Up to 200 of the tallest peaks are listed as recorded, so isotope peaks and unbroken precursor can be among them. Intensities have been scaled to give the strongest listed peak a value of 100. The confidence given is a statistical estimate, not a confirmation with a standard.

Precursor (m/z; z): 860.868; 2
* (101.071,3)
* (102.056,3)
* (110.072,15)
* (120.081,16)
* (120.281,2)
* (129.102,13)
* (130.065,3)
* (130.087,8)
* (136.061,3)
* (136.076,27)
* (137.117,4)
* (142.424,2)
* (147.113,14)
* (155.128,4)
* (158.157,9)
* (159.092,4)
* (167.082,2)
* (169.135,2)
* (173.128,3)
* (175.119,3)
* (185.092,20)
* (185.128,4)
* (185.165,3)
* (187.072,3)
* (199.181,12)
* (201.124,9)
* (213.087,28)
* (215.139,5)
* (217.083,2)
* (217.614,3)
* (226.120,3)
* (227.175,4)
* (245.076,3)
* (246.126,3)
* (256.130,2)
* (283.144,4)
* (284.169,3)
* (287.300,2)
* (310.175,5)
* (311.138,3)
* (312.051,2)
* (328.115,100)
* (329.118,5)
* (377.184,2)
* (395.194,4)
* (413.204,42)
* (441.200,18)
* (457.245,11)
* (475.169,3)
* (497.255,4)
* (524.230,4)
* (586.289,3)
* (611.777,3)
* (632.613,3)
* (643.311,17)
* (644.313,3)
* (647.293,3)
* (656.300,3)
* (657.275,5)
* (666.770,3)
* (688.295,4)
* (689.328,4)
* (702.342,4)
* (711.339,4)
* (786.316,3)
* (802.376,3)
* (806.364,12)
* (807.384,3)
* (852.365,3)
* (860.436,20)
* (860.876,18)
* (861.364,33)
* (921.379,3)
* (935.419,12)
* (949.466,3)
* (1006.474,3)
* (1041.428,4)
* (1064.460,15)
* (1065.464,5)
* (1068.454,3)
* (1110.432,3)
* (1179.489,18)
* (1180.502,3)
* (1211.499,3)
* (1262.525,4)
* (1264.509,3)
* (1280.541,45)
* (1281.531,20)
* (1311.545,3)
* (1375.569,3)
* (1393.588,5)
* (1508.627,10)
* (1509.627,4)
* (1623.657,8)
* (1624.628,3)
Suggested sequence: PDDITN[Deamidated]EEYGEFYK
P(correct): 99%
Modified residues: deamidation on N6
Monoisotopic mass: 1719.7152 Da
Matched intensity: 59%
Bond coverage: 11 of 13
Neutral mass: 1719.721 Da
Fragment assignments:
ion	m/z
imm E	102.056
imm F	120.081
y1-H2O	129.102
y1-NH3	130.087
imm Y	136.076
y1	147.113
a2	185.092
internal GE	187.072
b2	213.087
internal IT	215.139
internal TN[Deamidated]	217.083
internal N[Deamidated]E	245.076
internal FY-CO	283.144
y2	310.175
internal FY	311.138
b3	328.115
b3 M+1	329.118
a4	413.204
b4	441.200
y3	457.245
internal TN[Deamidated]EE	475.169
y4	586.289
y5	643.311
y5 M+1	644.313
b6	657.275
b7	786.316
y7	935.419
y8	1064.460
y8 M+1	1065.464
y9	1179.489
y9 M+1	1180.502
y10-H2O	1262.525
y10	1280.541

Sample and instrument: This sample is of Homo sapiens origin. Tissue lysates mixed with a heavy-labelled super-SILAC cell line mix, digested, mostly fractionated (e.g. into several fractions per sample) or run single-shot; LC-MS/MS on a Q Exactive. For these spectra the fragmentation method was HCD.